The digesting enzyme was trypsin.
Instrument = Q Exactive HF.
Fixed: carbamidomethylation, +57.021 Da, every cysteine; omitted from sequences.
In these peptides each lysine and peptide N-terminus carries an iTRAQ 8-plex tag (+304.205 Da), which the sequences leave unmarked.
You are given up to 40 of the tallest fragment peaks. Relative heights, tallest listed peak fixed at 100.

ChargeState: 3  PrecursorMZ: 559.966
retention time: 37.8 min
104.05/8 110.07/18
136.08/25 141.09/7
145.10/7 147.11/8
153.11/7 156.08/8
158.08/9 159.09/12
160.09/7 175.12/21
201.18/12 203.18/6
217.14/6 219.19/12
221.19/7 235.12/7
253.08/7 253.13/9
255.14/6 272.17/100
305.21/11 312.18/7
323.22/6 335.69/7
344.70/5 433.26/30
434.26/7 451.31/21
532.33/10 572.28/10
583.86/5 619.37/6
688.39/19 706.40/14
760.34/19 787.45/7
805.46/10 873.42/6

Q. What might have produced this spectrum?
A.
#1 QVSSVLGMGQDPR: confident, 99%

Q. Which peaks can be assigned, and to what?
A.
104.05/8[imm. M] 110.07/18[?]
136.08/25[?] 141.09/7[?]
145.10/7[?] 147.11/8[?]
153.11/7[?] 156.08/8[?]
158.08/9[?] 159.09/12[?]
160.09/7[?] 175.12/21[y1]
201.18/12[?] 203.18/6[?]
217.14/6[?] 219.19/12[?]
221.19/7[?] 235.12/7[?]
253.08/7[?] 253.13/9[?]
255.14/6[y2-NH3] 272.17/100[y2]
305.21/11[intact tag] 312.18/7[?]
323.22/6[?] 335.69/7[?]
344.70/5[?] 433.26/30[b1]
434.26/7[?] 451.31/21[?]
532.33/10[b2] 572.28/10[y5]
583.86/5[?] 619.37/6[b3]
688.39/19[b4-H2O] 706.40/14[b4]
760.34/19[y7] 787.45/7[b5-H2O]
805.46/10[b5] 873.42/6[y8]

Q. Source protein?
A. Alpha-mannosidase (C7M84_021358, A0A3R7QZR3), residues 417 to 429.

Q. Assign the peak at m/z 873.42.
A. m/z 873.42 is identified as y8, representing the last 8 residues (LGMGQDPR), charge 1+.

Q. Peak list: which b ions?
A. b1, b2, b3, b4 and b5.